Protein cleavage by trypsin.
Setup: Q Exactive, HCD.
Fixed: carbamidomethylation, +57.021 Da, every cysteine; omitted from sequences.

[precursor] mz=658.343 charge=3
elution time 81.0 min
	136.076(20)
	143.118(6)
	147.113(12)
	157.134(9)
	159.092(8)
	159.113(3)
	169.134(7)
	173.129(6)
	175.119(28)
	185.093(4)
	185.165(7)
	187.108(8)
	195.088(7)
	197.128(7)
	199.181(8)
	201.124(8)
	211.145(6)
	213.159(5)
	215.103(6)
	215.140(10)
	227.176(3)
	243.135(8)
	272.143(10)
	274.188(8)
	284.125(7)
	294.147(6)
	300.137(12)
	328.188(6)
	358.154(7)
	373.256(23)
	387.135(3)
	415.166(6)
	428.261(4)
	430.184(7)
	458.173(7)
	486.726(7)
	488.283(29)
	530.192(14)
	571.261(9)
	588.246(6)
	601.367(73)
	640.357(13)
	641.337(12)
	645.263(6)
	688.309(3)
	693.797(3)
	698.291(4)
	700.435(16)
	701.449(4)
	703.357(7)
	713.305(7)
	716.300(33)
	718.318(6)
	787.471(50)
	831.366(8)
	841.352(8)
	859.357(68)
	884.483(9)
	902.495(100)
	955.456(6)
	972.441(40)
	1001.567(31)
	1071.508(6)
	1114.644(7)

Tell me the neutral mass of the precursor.
The m/z less the proton mass (1.00728), all multiplied by 3, is 1972.007 Da.

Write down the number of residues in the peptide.
Length: 18 residues.

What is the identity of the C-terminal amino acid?
It is arginine (R).

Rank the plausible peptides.
GHYTEGAE(me)LVDSVLDVVR
Reliability: 90%

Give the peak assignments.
[(136.076, "imm Y"), (159.113, "internal-SV-CO"), (175.119, "y1"), (185.165, "internal-LV-CO"), (187.108, "internal-SV"), (195.088, "b2"), (213.159, "internal-LV"), (215.103, "internal-AE(me)"), (274.188, "y2"), (328.188, "internal-AE(me)L"), (358.154, "b3"), (373.256, "y3"), (430.184, "b8 2+"), (486.726, "b9 2+"), (488.283, "y4"), (588.246, "b5"), (601.367, "y5"), (645.263, "b6"), (688.309, "a7"), (698.291, "b7-H2O"), (700.435, "y6"), (716.300, "b7"), (787.471, "y7"), (831.366, "a8"), (841.352, "b8-H2O"), (859.357, "b8"), (884.483, "y8-H2O"), (902.495, "y8"), (972.441, "b9"), (1001.567, "y9"), (1071.508, "b10"), (1114.644, "y10")]